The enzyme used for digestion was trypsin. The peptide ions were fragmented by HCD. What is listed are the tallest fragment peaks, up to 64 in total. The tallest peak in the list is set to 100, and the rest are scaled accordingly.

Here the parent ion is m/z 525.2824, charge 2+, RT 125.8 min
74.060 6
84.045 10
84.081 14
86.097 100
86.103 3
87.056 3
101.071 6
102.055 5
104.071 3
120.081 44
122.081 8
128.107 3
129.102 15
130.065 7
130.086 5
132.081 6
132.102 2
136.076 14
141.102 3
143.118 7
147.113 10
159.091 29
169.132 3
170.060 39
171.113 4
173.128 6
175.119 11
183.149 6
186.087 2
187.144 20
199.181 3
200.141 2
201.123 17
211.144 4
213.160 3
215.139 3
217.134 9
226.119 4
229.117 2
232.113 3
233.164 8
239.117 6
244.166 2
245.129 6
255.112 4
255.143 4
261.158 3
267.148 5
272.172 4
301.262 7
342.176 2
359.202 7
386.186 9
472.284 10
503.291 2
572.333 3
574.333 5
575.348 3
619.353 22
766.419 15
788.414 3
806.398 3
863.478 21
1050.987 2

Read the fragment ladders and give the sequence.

The neutral mass is 1048.550 Da for the 2+ precursor at m/z 525.2824.

y ions, from the C-terminus, starting at water plus a proton (19.018):
y1 175.119: +156.101 = R
y2 272.172: +97.053 = P
y3 359.202: +87.030 = S
y4 472.284: +113.082 = L/I
y5 619.353: +147.069 = F
y6 766.419: +147.066 = F
y7 863.478: +97.059 = P
Remainder from the last y ion to MH+: 186.08 = W

The matched peptide is WPFFLSPR, calculated mass 1048.549 Da. The steps do not tell L from I, so the letters chosen there are not shown by the ladders.

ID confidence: confident, 99%
Fragment matches:
86.10 → Imm-L/I
120.08 → Imm-F
159.09 → Imm-W
619.35 → y5
863.48 → y7
201.12 → internal-LS
766.42 → y6
175.12 → y1
472.28 → y4
217.13 → internal-PF-CO
233.16 → internal-FL-CO
359.20 → y3
245.13 → internal-PF
173.13 → internal-LS-CO
255.14 → y2-NH3
272.17 → y2
261.16 → internal-FL
342.18 → y3-NH3